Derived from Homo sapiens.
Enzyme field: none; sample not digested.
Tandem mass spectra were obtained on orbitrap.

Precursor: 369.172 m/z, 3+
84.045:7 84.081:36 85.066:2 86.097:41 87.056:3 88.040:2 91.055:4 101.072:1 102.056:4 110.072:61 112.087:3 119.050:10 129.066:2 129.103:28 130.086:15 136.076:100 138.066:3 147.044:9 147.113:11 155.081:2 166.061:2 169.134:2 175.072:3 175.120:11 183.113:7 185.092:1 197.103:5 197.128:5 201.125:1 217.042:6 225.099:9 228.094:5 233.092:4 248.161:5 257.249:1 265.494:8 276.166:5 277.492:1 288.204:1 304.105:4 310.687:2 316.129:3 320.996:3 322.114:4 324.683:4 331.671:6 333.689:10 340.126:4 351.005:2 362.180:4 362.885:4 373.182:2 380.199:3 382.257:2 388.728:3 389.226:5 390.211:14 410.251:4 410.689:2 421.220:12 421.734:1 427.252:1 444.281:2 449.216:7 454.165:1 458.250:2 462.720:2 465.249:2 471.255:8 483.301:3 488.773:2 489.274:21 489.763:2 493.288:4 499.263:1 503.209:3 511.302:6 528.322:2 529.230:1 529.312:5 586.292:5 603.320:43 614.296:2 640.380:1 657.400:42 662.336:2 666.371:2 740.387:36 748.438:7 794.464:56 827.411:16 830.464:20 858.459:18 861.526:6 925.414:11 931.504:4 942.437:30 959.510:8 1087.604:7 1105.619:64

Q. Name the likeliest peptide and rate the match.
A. YDSHNVNTR - very strong, 99%

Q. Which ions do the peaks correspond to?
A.
- 136.076: immonium Y
- 110.072: immonium H
- 603.320: y5
- 740.387: y6
- 942.437: y8
- 489.274: y4
- 827.411: y7
- 390.211: y3
- 925.414: y8-NH3
- 175.120: y1
- 586.292: y5-NH3
- 276.166: y2
- 322.114: int DSH-H2O
- 362.180: y6-NH3++
- 340.126: int DSH
- 112.087: immonium R-NH3
- 87.056: immonium N
- 462.720: y8-H2O++
- 373.182: y3-NH3
- 88.040: immonium D
- 454.165: int DSHN

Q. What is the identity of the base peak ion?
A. The peak at m/z 136.076 is the ion immonium Y, which here means the immonium ion of tyrosine.

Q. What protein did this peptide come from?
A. Alpha-actinin-4 (ACTN4, O43707), residues 486 to 494.

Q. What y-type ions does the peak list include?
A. y1, y2, y3, y4, y5, y6, y7 and y8.